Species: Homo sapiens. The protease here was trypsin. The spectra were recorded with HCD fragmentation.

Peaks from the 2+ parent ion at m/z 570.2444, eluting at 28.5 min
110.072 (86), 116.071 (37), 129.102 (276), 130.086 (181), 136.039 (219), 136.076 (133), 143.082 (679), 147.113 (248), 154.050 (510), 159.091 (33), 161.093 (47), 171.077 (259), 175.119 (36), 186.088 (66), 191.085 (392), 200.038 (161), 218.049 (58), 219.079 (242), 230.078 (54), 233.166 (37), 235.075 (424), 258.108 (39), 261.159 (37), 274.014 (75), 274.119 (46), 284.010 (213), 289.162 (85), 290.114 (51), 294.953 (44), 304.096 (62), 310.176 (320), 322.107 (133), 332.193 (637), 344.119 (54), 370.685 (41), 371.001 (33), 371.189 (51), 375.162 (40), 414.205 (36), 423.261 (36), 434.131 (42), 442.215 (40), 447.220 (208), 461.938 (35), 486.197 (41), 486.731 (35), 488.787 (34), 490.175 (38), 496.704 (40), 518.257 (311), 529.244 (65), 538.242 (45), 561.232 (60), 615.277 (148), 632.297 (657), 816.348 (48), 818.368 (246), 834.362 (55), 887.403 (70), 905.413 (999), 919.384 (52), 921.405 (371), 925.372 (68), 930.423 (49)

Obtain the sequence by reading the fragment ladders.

Neutral mass 1138.474 Da (precursor m/z 570.2444, 2+).

y ions in order from the C-terminus, measured from water plus a proton (19.018):
y1 147.113: +128.095 = K
y3 332.193: +185.080 = a gap, perhaps A + N, or G + Q
y4 447.220: +115.027 = D
y5 518.257: +71.037 = A
y6 632.297: +114.040 = N
y8 905.413: +273.116 = a gap, perhaps C(+57.02) + L/I, or S + W
Between the last y ion and the whole peptide (MH+): 234.07 = a gap, perhaps M(+15.99) + S

b ladder, starting at 1.007 for a proton, read from the N-terminus:
b2 235.075: +234.068 = a gap, perhaps M(+15.99) + S
b3 322.107: +87.032 = S

From b 322.107, y 632.297 and the neutral mass: 186.08 = W

Together the steps give <234.068>SWNAD<185.080>K, with each open stretch written as its mass.

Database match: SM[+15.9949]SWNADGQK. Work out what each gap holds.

234.068 = SM[+15.9949] (calculated 234.067)
185.080 = GQ (calculated 185.080)
The whole peptide comes to 1138.471 Da, against 1138.474 measured.

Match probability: 0.99
Fragment ions: 129.102 [y1-H2O]; 130.086 [y1-NH3]; 147.113 [y1]; 159.091 [imm W]; 171.077 [b2-CH4SO]; 186.088 [internal NA]; 235.075 [b2]; 258.108 [b3-CH4SO]; 274.119 [internal SW]; 304.096 [b3-H2O]; 322.107 [b3]; 332.193 [y3]; 447.220 [y4]; 490.175 [b4-H2O]; 518.257 [y5]; 538.242 [p-CH4SO++]; 561.232 [p-H2O++]; 615.277 [y6-NH3]; 632.297 [y6]; 887.403 [y8-H2O]; 905.413 [y8]